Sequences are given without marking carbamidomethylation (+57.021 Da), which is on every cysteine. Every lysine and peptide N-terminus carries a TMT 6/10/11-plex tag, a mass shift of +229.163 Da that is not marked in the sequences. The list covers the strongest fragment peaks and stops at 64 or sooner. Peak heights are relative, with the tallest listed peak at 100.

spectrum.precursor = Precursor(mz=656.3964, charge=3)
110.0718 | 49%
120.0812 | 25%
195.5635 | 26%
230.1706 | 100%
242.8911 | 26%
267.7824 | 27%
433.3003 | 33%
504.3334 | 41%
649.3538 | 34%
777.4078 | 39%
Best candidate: YQQAGHPLLILAGK (confidence 0.90)
Precursor error: -4.9 ppm; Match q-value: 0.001; Organism: Danio rerio; Measured neutral mass: 1966.167 Da; Order taken from the database: Y1-Q3, A4-G5, H6-L11, G13-K14
Fragment ions:
immonium H 110.0718
whole tag 230.1706
y2 433.3003
y3 504.3334
b3 649.3538
b5 777.4078

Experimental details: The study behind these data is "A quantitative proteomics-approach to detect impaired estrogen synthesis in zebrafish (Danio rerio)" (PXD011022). Source species: Danio rerio. Sample conditions: material: liver; time: 21 days exposure. Enzyme used for proteolysis: trypsin. The experiment used Q Exactive as its mass spectrometer.